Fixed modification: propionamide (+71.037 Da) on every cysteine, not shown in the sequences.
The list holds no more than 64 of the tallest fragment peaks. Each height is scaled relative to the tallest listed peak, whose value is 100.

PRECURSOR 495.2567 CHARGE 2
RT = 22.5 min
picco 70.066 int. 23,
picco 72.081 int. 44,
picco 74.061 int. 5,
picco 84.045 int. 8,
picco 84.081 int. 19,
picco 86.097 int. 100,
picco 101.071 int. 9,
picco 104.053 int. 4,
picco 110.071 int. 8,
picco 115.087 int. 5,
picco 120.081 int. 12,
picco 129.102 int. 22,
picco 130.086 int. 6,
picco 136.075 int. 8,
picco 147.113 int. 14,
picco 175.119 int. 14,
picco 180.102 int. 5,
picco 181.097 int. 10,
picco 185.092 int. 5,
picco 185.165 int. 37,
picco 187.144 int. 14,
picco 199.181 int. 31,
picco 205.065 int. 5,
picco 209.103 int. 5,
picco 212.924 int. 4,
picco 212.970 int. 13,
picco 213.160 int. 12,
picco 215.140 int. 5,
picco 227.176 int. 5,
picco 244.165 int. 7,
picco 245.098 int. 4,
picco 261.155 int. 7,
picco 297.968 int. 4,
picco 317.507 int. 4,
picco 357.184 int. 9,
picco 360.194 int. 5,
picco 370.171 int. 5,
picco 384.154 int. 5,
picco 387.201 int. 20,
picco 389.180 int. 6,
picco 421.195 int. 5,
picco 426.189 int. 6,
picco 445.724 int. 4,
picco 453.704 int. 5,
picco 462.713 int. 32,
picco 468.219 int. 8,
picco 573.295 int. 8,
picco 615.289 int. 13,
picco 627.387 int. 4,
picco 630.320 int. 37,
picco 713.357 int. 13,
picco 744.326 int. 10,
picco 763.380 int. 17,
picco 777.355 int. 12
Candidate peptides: {"VLM(ox)GSVPDR": "99%"}
Modifications: oxidation on M3
Theoretical neutral mass: 988.5012 Da
Precursor error: -2.3 ppm
Explained intensity: 51%
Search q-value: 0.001
Species: Bos taurus
Residues whose order the peaks leave open: S5-V6, P7-D8
Assigned peaks: P immonium (70.07), V immonium (72.08), L/I immonium (86.10), M immonium (104.05), y1 (175.12), a2 (185.17), int(M(ox)G) (205.07), b2 (213.16), y7-CH4SO^2 (357.18), b3 (360.19), y3-NH3 (370.17), y3 (387.20), y7^2 (389.18), y8^2 (445.72), y5 (573.30), y6 (630.32), y7-CH4SO (713.36), y7 (777.36)

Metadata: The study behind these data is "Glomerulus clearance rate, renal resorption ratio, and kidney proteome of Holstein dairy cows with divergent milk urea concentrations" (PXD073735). Species of origin: Bos taurus. The enzyme used for digestion was trypsin. MS used: Q Exactive HF.